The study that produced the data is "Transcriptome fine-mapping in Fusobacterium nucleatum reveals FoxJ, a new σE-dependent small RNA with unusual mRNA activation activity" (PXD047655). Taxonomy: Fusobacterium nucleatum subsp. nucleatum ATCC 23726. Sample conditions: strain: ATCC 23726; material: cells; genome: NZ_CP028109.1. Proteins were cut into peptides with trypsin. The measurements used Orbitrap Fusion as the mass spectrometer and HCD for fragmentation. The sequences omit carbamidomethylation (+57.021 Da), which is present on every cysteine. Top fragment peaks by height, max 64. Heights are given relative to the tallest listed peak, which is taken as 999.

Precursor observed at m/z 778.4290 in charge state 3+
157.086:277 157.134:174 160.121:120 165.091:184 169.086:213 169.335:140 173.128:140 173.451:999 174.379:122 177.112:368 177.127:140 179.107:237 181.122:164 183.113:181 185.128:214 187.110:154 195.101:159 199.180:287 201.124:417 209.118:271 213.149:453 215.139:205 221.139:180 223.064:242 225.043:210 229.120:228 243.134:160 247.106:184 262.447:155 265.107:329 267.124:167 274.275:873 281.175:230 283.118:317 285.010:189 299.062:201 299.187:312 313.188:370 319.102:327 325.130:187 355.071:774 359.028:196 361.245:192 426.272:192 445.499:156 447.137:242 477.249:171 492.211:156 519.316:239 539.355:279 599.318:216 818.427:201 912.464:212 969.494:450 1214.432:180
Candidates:
1) ALQLLINGDVDVIGTYESAITK 0.90
Modifications: none
Calculated monoisotopic mass: 2332.2526 Da
Error: +5.4 ppm
Bond coverage: 8 of 21
Stretches of unproven order: A1-L2, I6-I13, T15-E17, S18-A19, I20-K22
Peaks accounted for: y3 = 361.245, y3(2+) = 181.122, y5 = 519.316, y8 = 912.464, y9 = 969.494, b2 = 185.128, b3 = 313.188, b4 = 426.272, b5 = 539.355, a2 = 157.134